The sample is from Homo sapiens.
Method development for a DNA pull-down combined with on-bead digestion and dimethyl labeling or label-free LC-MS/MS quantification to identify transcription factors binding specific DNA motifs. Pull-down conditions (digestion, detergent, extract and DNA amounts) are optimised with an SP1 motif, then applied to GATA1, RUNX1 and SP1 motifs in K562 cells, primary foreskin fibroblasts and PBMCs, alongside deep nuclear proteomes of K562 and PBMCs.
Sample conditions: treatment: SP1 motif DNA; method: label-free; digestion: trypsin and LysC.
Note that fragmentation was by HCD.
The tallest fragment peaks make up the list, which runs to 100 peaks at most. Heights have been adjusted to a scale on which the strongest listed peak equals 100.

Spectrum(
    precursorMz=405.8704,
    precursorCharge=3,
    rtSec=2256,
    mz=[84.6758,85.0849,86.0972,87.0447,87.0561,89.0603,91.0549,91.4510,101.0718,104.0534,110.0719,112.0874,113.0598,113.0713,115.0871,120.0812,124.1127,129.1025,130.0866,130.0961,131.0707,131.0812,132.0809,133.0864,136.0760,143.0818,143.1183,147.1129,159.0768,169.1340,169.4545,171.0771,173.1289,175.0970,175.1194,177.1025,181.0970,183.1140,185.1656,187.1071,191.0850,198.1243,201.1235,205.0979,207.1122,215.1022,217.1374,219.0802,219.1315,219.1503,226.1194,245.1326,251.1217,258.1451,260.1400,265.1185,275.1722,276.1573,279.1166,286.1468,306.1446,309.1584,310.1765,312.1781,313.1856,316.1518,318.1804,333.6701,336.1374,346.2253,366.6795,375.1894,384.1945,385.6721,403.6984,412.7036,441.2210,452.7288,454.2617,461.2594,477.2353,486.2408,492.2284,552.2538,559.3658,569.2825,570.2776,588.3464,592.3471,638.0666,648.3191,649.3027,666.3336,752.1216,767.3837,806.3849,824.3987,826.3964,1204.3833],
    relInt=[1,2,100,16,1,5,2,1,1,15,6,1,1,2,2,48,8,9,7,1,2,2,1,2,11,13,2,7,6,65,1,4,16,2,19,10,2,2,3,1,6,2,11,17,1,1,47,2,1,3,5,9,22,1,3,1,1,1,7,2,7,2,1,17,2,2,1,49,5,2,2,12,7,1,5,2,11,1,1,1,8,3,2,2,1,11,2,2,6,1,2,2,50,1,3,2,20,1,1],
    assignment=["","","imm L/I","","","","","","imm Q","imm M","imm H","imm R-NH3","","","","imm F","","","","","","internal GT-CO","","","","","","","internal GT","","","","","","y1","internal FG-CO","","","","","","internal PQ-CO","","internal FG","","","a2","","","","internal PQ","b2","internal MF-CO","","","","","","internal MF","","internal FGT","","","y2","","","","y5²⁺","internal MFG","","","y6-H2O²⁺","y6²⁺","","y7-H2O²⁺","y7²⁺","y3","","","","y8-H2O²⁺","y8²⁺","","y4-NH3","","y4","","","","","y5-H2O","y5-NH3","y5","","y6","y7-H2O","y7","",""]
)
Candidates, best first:
1) IMFGTPQEHR [99%]
Precursor error: +2.3 ppm
Matched intensity: 67%
Bond coverage: 8 of 9
Protein match: Nuclear receptor coactivator 5 (NCOA5, Q9HCD5)
Residues: 270-279